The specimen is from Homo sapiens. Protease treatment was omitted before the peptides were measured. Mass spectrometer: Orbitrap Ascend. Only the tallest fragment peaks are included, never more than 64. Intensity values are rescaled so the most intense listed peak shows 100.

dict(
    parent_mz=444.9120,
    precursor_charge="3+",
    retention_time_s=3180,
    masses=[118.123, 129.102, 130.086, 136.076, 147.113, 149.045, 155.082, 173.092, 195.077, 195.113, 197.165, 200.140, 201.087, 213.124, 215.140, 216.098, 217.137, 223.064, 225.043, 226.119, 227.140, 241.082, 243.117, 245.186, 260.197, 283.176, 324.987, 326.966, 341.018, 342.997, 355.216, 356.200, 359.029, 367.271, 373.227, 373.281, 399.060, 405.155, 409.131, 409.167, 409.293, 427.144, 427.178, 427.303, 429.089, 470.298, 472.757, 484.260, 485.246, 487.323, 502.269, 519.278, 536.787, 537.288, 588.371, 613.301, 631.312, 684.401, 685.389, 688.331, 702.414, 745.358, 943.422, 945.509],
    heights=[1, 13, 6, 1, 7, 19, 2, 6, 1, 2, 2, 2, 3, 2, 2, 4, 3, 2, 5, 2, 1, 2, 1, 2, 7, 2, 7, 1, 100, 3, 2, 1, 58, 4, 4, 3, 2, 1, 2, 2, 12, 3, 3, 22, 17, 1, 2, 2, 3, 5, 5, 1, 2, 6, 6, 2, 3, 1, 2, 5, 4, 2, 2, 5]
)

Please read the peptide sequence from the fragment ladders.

Charge 3+ and m/z 444.9120 put the neutral mass of the precursor at 1331.714 Da.

y ions, from the C-terminus, starting at water plus a proton (19.018):
y1 147.113: +128.095 = K
y2 260.197: +113.084 = L/I
y3 373.281: +113.084 = L/I
y4 487.323: +114.042 = N
y5 588.371: +101.048 = T
y6 702.414: +114.043 = N
Subtracting the last y ion from MH+: 630.31 = a gap of unknown composition

b series read N-terminus first; origin at a proton (1.007):
b? 373.227: +372.220 = a gap of unknown composition
b? 502.269: +129.042 = E
b? 631.312: +129.043 = E
b? 745.358: +114.046 = N

Putting the steps together: [gap 372.220]EENTNLLK. This is not a full sequence. Each L may be isoleucine.

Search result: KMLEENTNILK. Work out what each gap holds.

372.220 = KML (calculated 372.220)
Whole peptide: calculated 1331.712 Da, measured 1331.714.

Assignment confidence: almost certain
Interpreted peaks:
147.11: y1
260.20: y2
373.28: y3
487.32: y4
588.37: y5
702.41: y6
373.23: b3
502.27: b4
631.31: b5
745.36: b6
129.10: y1-H2O
130.09: y1-NH3
470.30: y4-NH3
684.40: y6-H2O
685.39: y6-NH3
243.12: b2-NH3
355.22: b3-H2O
356.20: b3-NH3
484.26: b4-H2O
485.25: b4-NH3
613.30: b5-H2O
943.42: b8-NH3